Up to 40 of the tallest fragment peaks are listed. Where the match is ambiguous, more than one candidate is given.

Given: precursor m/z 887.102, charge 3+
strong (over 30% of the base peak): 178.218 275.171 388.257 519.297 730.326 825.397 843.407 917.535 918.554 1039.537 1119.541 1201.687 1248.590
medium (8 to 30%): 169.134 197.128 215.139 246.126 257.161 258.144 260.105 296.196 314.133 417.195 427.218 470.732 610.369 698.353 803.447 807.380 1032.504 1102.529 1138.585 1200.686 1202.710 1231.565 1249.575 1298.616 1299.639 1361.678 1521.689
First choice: LTSDPTDIPVVC[+57.0215]LESDNGNIMIQK
Match confidence: very strong
Also possible: nothing close
Formula: C112H187N29O41S2
Calculated mass: 2658.2881 Da
Bonds covered: 14 of 23
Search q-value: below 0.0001
Protein: Ragulator complex protein LAMTOR5 (LAMTOR5, O43504)
Location: 55-78
Species: Homo sapiens
Stretches of unproven order: L1-T2, S3-D4, P5-D7, P9-V10, D16-N17, G18-I20, Q23-K24
Ions assigned: 197.128 [b2-H2O]; 215.139 [b2]; 257.161 [y2-H2O]; 258.144 [y2-NH3]; 260.105 [int. VC[+57.0215]]; 275.171 [y2]; 296.196 [int. PVV]; 314.133 [int. DPT]; 388.257 [y3]; 417.195 [b4]; 427.218 [int. PTDI]; 519.297 [y4]; 698.353 [int. PVVC[+57.0215]LE]; 730.326 [b7]; 803.447 [y7]; 825.397 [b8-H2O]; 843.407 [b8]; 1032.504 [y9]; 1039.537 [b10]; 1102.529 [y10-NH3]; 1119.541 [y10]; 1138.585 [b11]; 1231.565 [y11-NH3]; 1248.590 [y11]; 1298.616 [b12]; 1361.678 [y12]; 1521.689 [y13]

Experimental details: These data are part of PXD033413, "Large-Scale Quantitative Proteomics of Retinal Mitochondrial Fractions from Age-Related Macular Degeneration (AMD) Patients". Sample organism: Homo sapiens. Experimental condition: material: retinal pigment epithelium, organelle-enriched fraction; clinical group: no AMD (Minnesota Grading System stage 1). Protein digestion was performed with trypsin. MS used: Orbitrap Fusion Lumos.